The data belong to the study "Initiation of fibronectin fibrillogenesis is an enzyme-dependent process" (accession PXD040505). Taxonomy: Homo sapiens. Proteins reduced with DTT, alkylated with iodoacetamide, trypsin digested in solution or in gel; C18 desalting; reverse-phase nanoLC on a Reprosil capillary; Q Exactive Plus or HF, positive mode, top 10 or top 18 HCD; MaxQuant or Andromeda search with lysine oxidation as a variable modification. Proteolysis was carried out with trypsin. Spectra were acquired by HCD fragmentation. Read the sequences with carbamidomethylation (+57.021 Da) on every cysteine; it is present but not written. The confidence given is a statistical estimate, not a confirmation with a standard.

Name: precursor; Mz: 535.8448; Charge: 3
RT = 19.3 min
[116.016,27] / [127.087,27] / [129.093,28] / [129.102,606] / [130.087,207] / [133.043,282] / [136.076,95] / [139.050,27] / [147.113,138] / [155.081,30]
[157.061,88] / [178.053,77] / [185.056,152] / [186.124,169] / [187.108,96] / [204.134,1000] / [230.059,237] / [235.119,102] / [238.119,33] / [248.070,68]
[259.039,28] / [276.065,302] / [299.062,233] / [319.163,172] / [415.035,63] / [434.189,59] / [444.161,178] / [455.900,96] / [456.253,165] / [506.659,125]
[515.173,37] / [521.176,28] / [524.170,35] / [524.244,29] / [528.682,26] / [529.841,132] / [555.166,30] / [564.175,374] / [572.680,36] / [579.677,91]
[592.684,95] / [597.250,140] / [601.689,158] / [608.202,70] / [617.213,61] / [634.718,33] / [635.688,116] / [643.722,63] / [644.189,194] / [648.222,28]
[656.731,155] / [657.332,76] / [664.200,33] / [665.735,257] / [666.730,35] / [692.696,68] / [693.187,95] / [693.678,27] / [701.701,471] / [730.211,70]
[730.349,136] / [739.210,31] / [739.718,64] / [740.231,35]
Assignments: 147.113 y1 +K, 204.134 y2 +G, 319.163 y3 +D, 434.189 y4 +D, 597.250 y5 +Y, 617.213 y10(2+), 665.735 y11(2+) +P, 444.161 y11(3+), 276.065 b2 +CD, 644.189 b10(2+), 701.701 b11(2+) +D, 730.211 b12(2+) +G, 129.102 y1-H2O, 130.087 y1-NH3, 186.124 y2-H2O, 187.108 y2-NH3, 608.202 y10-H2O(2+), 656.731 y11-H2O(2+), 692.696 b11-H2O(2+), 133.043 a1, 248.070 a2, 529.841 precursor-H2O(3+), 235.119 int PH, 136.076 immonium Y
Proposed peptides:
1. CDPHEATCYDDGK plus a calcium ion in place of two protons (+37.947 Da), site not determined (prob. 0.90)
Source protein: Fibronectin (FN1, P02751)
Location: 2379-2391